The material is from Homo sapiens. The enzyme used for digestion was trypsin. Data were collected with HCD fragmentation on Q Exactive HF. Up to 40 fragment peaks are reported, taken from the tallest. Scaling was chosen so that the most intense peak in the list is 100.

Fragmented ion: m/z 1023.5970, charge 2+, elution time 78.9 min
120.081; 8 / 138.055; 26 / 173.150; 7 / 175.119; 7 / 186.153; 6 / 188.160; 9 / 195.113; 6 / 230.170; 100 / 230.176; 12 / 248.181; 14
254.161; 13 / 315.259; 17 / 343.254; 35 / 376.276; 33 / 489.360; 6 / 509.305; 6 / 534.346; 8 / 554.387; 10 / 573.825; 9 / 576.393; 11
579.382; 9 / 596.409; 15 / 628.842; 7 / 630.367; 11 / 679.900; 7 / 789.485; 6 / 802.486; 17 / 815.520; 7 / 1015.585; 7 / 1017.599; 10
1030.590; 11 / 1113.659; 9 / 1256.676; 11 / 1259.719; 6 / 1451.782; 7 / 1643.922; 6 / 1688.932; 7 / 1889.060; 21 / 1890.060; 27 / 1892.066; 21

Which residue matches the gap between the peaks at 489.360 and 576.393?
gap=87.033; residue=serine (S); residue mass=87.032

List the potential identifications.
(+229.16)-LPRPPPPEMPESLK(+229.16)
Conf.: very high, 99%
Other candidates: none close

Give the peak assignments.
376.276 is y1 +K(+229.16), 489.360 is y2 +L, 576.393 is y3 +S, 802.486 is y5 +PE, 1256.676 is y9, 628.842 is y9++, 343.254 is b1 +(+229.16)-L, 596.409 is b3 +PR, 1113.659 is b8, 579.382 is b3-NH3, 315.259 is a1, 230.170 is intact tag